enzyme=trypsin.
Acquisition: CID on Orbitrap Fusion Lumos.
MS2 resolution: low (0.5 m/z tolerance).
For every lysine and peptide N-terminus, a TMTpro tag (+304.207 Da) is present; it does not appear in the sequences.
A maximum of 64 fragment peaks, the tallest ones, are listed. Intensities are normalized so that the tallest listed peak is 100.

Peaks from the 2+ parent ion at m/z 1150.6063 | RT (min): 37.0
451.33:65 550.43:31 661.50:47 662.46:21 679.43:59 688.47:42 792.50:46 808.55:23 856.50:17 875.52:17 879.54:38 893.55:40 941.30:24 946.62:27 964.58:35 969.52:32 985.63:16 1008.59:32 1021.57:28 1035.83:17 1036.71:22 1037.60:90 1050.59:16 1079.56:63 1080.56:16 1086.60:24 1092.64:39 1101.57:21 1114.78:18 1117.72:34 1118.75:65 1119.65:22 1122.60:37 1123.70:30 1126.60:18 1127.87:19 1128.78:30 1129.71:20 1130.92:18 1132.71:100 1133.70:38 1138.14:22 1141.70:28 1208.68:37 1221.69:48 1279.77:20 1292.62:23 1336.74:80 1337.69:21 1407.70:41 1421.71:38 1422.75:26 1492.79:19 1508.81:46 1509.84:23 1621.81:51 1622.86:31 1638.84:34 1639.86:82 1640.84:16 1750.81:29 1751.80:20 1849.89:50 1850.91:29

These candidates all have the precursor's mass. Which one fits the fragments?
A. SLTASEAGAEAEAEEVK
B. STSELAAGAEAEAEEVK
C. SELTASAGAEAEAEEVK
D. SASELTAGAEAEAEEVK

D; SASELTAGAEAEAEEVK. Series b and y, matched ions: 22 for A, 22 for B, 22 for C and 25 for D.

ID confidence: secure
Identified fragments: {"1336.74": "y10", "451.33": "y1", "1079.56": "y7", "679.43": "y3 or b4", "1621.81": "y13 or b14", "1849.89": "b16", "1221.69": "b10", "792.50": "b5", "1508.81": "y12", "1407.70": "y11", "893.55": "b6", "1092.64": "b9", "1421.71": "b12", "879.54": "y5", "1208.68": "y8", "964.58": "b7", "1008.59": "y6", "550.43": "y2", "1750.81": "b15", "1850.91": "b16 13C", "1021.57": "b8", "1141.70": "prec-H2O 2+", "946.62": "b7-H2O", "1422.75": "b12 13C", "1292.62": "b11", "808.55": "y4", "1509.84": "y12 13C", "1337.69": "y10 13C", "1279.77": "y9", "1751.80": "b15 13C", "1492.79": "b13", "875.52": "b6-H2O", "1080.56": "y7 13C"}